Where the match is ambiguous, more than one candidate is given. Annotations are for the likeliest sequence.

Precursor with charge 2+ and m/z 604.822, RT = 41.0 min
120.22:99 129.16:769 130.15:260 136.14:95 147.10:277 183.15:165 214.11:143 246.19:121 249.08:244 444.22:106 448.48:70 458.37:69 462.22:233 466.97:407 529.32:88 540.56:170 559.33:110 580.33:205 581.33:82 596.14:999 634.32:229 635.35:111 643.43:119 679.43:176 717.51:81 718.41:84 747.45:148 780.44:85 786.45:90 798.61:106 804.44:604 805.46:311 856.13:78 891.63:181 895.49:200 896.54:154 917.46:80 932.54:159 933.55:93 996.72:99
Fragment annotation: 147.10 = y1 | 246.19 = y2 | 634.32 = y6 | 747.45 = y7 | 804.44 = y8 | 932.54 = y9 | 466.97 = y9++ | 540.56 = y10++ | 129.16 = y1-H2O | 559.33 = y5-H2O | 786.45 = y8-H2O | 444.22 = b4-H2O | 249.08 = a2 | 462.22 = b4 or y4 | 596.14 = precursor-H2O++ | 120.22 = imm F | 635.35 = y6 13C | 805.46 = y8 13C | 933.55 = y9 13C
Match: EFKGLGDCLVK
Confidence: firm, 99%
Molecular formula: C54H89N13O16S
Backbone bonds with an ion: 7 of 10
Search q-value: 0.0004
Protein: ADP/ATP translocase 2 (Slc25a5, P51881)
Residues: 153-163
Precursor neutral mass: 1207.629 Da
Residues the ladder does not order: G6-L9

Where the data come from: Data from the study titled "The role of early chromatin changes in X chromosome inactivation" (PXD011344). The sample was obtained from Mus musculus. The study examines the order of chromatin and transcription changes during X chromosome loss of activity, induced by doxycycline-driven Xist expression in female mouse embryonic stem cells. To find HDAC3 interaction partners, anti-FLAG immunoprecipitations from endogenously 3xFLAG-tagged HDAC3 cells were compared with untagged parental cells by label-free mass spectrometry, in five replicates each. Sample details: strain: TX1072 female embryonic stem cell line or derived clone; material: embryonic stem cell nuclear extract; extract: anti-FLAG immunoprecipitation, on-bead digest. Protein digestion was performed with trypsin. MS/MS on Orbitrap Fusion, fragmentation by HCD. The fragment scans are low resolution (about ±0.5 m/z).